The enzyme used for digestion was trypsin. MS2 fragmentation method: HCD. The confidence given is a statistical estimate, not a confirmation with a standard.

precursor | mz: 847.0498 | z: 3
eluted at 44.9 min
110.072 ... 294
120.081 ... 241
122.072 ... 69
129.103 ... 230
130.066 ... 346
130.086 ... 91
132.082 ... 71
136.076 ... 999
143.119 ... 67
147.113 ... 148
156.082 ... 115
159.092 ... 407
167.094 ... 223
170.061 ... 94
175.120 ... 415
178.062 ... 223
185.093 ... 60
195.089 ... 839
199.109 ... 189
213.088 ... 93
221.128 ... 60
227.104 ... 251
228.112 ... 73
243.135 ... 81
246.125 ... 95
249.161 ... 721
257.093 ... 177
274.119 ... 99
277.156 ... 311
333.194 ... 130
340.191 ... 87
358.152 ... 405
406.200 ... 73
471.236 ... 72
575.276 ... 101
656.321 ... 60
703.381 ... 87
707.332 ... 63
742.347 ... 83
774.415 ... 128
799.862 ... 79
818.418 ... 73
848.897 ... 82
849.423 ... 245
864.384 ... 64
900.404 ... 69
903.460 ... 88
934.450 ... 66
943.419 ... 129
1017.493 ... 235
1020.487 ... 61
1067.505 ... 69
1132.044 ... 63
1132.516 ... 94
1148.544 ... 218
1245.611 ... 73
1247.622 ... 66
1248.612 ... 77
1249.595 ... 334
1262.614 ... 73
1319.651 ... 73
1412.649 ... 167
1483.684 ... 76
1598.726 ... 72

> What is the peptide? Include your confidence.
YLETFSAEDAYTMNEAKEEAAR
Est. probability: 99%

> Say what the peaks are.
120.081	immonium F
136.076	immonium Y
175.120	y1+
243.135	LE internal
249.161	a2+
277.156	b2+
406.200	b3+
575.276	y5+
703.381	y6+
742.347	y13++
774.415	y7+
799.862	y14++
864.384	y15++
903.460	y8+
943.419	y17++
1017.493	y9+
1148.544	y10+
1249.595	y11+
1412.649	y12+
1483.684	y13+
1598.726	y14+